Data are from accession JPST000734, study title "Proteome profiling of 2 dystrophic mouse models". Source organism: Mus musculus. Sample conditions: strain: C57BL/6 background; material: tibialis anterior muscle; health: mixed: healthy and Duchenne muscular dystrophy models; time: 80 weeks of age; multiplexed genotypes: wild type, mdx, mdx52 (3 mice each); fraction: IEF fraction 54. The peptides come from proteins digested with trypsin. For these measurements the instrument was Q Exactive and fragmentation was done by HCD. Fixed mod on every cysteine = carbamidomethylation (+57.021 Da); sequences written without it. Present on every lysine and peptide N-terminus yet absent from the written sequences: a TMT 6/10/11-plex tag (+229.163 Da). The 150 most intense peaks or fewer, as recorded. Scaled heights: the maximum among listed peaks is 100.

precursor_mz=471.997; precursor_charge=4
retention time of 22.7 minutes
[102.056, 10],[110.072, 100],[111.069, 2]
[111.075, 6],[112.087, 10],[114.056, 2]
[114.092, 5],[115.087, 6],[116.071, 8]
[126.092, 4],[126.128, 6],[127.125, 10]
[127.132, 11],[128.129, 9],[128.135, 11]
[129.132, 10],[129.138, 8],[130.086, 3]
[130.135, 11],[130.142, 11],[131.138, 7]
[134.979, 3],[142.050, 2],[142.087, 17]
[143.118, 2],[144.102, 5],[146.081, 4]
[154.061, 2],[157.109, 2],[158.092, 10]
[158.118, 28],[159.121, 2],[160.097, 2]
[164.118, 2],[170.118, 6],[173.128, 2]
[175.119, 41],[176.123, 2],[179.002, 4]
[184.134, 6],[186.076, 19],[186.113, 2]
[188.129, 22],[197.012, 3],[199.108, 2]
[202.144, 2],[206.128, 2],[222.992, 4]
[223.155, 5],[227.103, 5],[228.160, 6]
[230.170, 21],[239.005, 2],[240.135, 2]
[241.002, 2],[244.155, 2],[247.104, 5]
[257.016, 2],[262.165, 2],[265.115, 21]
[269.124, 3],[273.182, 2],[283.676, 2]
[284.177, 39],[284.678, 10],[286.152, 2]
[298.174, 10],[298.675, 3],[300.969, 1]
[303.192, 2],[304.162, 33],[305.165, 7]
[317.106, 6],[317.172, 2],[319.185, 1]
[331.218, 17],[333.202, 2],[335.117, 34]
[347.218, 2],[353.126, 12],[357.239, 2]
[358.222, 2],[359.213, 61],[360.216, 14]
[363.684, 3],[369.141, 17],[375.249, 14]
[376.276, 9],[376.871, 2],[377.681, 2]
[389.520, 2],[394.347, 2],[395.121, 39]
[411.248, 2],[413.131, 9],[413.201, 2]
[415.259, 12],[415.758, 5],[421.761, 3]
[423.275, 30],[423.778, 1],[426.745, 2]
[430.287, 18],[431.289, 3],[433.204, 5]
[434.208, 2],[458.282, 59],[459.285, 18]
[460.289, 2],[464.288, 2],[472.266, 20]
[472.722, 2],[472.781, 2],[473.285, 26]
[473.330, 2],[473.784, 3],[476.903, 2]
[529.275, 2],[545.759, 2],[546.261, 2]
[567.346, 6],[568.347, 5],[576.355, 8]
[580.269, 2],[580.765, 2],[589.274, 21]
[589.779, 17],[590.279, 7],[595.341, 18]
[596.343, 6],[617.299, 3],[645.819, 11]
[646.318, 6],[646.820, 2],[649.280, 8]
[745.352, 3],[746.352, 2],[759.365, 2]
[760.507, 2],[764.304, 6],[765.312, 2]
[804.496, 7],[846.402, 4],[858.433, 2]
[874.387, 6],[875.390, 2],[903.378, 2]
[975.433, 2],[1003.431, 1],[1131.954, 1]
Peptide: Q[Deamidated]VHISGIRDSEEER (confidence 99%)
Mods: deamidation on Q1
Molecular formula: C75[13C]4H130N23[15N]O29
Explained intensity: 52%
Backbone bonds with an ion: 11 of 13
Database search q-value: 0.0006
Source protein: Myomesin-1 (Myom1, Q62234)
Protein positions: 156-169
Protein's organism: Mus musculus
Stretches of unproven order: I7-R8, S10-E11
Annotation: 102.06 E immonium | 110.07 H immonium | 111.08 H immonium M+1 | 112.09 R-NH3 immonium | 126.13 reporter | 127.13 reporter | 127.13 reporter | 128.13 reporter | 128.14 reporter | 129.13 reporter | 129.14 reporter | 130.14 reporter | 130.14 reporter | 131.14 reporter | 157.11 y1-H2O+ | 158.09 y1-NH3+ | 175.12 y1+ | 176.12 y1+ M+1 | 230.17 cleaved tag | 286.15 y2-H2O+ | 298.17 b3++ | 298.68 b3++ M+1 | 304.16 y2+ | 305.17 y2+ M+1 | 331.22 a1+ | 359.21 b1+ | 360.22 b1+ M+1 | 426.75 b6++ | 430.29 a2+ | 431.29 a2+ M+1 | 433.20 y3+ | 434.21 y3+ M+1 | 458.28 b2+ | 459.29 b2+ M+1 | 460.29 b2+ M+2 | 545.76 y9++ | 546.26 y9++ M+1 | 567.35 a3+ | 580.27 y10-H2O++ | 589.27 y10++ | 589.78 y10++ M+1 | 590.28 y10++ M+2 | 595.34 b3+ | 596.34 b3+ M+1 | 645.82 y11++ | 646.32 y11++ M+1 | 646.82 y11++ M+2 | 649.28 y5+ | 764.30 y6+ | 765.31 y6+ M+1 | 903.38 y7-NH3+